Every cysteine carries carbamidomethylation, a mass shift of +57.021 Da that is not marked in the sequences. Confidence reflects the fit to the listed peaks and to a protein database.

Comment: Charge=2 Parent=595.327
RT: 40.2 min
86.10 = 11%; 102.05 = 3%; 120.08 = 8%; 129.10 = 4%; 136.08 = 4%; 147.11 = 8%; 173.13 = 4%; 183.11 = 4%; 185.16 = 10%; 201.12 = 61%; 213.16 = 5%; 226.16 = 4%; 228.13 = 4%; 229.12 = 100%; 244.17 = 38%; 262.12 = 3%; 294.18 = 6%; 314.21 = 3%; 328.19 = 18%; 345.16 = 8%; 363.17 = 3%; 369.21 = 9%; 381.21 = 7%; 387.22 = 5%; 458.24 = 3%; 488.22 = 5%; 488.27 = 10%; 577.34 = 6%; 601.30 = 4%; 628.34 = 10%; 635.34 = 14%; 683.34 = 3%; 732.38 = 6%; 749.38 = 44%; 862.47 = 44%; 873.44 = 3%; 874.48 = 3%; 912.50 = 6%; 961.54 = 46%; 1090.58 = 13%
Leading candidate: VEVLNFTE(+14.02)PK, 0.90
Formula: C55H88N12O17 | Share of listed intensity explained: 86% | Backbone bonds with an ion: 9 of 9 | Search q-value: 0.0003 | Measured neutral mass: 1188.639 Da | Residues the ladder does not order: none
Peak identities:
m/z 86.10: Imm-L/I
m/z 102.05: Imm-E
m/z 120.08: Imm-F
m/z 129.10: y1-H2O
m/z 147.11: y1
m/z 185.16: VL-CO internal
m/z 201.12: a2
m/z 213.16: VL internal
m/z 226.16: y2-H2O
m/z 228.13: LN internal
m/z 229.12: b2
m/z 244.17: y2
m/z 262.12: NF internal
m/z 328.19: b3
m/z 345.16: NFT-H2O internal
m/z 363.17: NFT internal
m/z 369.21: y3-H2O
m/z 387.22: y3
m/z 488.27: y4
m/z 635.34: y5
m/z 749.38: y6
m/z 862.47: y7
m/z 961.54: y8
m/z 1090.58: y9

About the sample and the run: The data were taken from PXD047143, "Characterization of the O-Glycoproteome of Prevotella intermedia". Sample source (organism): Prevotella intermedia ATCC 25611 = DSM 20706. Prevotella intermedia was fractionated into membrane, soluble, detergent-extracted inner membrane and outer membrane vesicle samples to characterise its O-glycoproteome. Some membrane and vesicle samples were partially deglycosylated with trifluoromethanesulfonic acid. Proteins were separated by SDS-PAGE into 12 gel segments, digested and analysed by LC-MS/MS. The sample: strain: ATCC 25611. Digestion was done with trypsin. Tandem mass spectra were obtained on Orbitrap Fusion Lumos.